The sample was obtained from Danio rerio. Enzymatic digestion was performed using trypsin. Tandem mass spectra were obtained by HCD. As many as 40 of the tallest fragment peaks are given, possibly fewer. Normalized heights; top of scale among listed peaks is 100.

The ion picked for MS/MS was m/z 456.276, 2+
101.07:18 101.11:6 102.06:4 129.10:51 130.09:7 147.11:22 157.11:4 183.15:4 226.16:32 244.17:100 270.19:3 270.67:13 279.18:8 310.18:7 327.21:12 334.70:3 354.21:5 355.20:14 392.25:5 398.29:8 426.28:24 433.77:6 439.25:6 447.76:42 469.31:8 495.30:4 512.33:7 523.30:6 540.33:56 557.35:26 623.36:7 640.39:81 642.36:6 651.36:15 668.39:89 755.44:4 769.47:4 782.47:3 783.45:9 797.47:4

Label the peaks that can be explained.
y1 +K 147.11, y2 +P 244.17, y6 642.36, y7 +I 755.44, b2 +RI 270.19, b3 +G 327.21, b4 +V 426.28, b5 +N 540.33, b5²⁺ 270.67, b6 +Q 668.39, b6²⁺ 334.70, y1-H2O 129.10, y1-NH3 130.09, y2-H2O 226.16, y3-H2O 354.21, y3-NH3 355.20, b5-NH3 523.30, b6-NH3 651.36, a4 398.29, a5 512.33, a6 640.39, parent-NH3²⁺ 447.76, Q immonium 101.07, K immonium 101.11

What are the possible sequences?
RIGVNQPK (0.99)

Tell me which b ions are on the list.
b2, b3, b4, b5 and b6.

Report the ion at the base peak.
The peak at m/z 244.17 comes from y2, that is, the last 2 residues (PK), charge 1+.